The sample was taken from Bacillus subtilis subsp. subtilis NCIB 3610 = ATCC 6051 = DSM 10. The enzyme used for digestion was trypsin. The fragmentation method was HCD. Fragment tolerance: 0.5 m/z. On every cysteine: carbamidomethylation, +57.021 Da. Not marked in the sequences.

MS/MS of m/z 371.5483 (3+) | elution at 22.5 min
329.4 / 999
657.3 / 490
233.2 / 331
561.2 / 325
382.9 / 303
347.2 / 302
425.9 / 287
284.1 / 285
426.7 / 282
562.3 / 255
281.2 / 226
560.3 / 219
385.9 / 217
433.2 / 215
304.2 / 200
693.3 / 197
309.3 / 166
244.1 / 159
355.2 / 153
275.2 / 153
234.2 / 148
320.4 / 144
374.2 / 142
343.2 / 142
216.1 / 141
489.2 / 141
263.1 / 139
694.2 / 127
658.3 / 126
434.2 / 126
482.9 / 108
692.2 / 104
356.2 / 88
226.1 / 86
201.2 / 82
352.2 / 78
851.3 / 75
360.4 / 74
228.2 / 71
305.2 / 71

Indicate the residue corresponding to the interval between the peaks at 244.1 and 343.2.
With a residue mass of 99.1, valine (V) matches the gap of 99.1.

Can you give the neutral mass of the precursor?
1111.623 Da. Working: subtract the proton mass 1.00728 from the m/z, then multiply by 3.

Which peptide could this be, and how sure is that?
  NEVLPADVKK (near certain)

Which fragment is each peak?
329.4 -> y6^2+, 657.3 -> y6, 560.3 -> y5, 385.9 -> y7^2+, 244.1 -> b2, 275.2 -> y2, 374.2 -> y3, 343.2 -> b3, 216.1 -> a2, 489.2 -> y4, 658.3 -> y6 iso1, 226.1 -> b2-H2O

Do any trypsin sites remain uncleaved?
After K9; 1 in total.